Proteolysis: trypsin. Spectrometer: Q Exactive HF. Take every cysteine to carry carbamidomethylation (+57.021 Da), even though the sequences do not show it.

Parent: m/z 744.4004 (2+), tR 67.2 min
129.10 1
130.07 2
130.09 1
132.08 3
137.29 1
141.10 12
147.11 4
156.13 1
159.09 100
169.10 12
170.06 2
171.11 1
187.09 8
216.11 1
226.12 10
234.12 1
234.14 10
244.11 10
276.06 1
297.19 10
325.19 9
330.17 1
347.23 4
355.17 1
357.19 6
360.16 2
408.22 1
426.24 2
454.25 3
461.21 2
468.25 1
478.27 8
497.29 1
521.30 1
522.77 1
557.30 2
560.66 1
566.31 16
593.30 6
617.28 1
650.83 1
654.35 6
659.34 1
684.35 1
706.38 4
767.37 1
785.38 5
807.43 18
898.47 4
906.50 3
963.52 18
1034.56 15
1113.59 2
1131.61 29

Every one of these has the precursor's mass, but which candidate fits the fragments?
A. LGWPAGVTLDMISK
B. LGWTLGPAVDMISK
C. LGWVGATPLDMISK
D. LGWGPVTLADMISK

Answer: A

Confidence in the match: almost certain, 99%
Explained peaks:
147.11,y1
234.14,y2
347.23,y3
478.27,y4
593.30,y5
706.38,y6
807.43,y7
906.50,y8
963.52,y9
1034.56,y10
1131.61,y11
566.31,y11^2+
171.11,b2
357.19,b3
454.25,b4
129.10,y1-H2O
130.09,y1-NH3
1113.59,y11-H2O
557.30,y11-H2O^2+
650.83,y12-NH3^2+
141.10,int(PA-CO)
169.10,int(PA)
216.11,int(GW-CO)
226.12,int(PAG)
244.11,int(GW)
325.19,int(PAGV)
330.17,int(TLD)
355.17,int(WPA)
360.16,int(LDM)
426.24,int(PAGVT)
461.21,int(TLDM)
159.09,Imm-W